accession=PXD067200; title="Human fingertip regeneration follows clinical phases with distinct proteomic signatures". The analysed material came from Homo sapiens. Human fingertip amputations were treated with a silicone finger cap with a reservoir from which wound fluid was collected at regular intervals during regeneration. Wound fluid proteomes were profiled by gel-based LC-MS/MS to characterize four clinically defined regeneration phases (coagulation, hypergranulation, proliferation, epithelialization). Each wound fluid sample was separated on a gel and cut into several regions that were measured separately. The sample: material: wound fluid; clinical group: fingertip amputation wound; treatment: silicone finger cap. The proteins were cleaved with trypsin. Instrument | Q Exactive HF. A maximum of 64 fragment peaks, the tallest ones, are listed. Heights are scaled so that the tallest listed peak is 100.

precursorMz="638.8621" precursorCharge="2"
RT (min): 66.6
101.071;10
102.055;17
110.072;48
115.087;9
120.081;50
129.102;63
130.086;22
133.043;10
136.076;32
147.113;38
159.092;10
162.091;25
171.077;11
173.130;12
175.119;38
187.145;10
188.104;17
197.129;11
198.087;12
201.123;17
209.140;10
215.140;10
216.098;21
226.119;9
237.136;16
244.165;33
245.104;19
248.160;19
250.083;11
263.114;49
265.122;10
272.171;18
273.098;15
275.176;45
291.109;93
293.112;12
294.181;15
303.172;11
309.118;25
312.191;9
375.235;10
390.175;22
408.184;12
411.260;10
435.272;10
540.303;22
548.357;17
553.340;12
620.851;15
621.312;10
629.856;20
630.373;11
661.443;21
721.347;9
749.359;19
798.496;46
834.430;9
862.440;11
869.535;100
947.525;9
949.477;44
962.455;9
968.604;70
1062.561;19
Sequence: (ac)-EHVAHLLFLR
Probability: 60%
Fragment assignments: {"y1+": 175.119, "y3+": 435.272, "y4+": 548.357, "y5+": 661.443, "y6+": 798.496, "y7+": 869.535, "y8+": 968.604, "y9++": 553.340, "b2+": 309.118, "b3+": 408.184, "b2-H2O+": 291.109, "b3-H2O+": 390.175, "p-H2O++": 629.856, "HV-CO internal": 209.140, "HV internal": 237.136, "imm E": 102.055, "imm H": 110.072, "imm F": 120.081}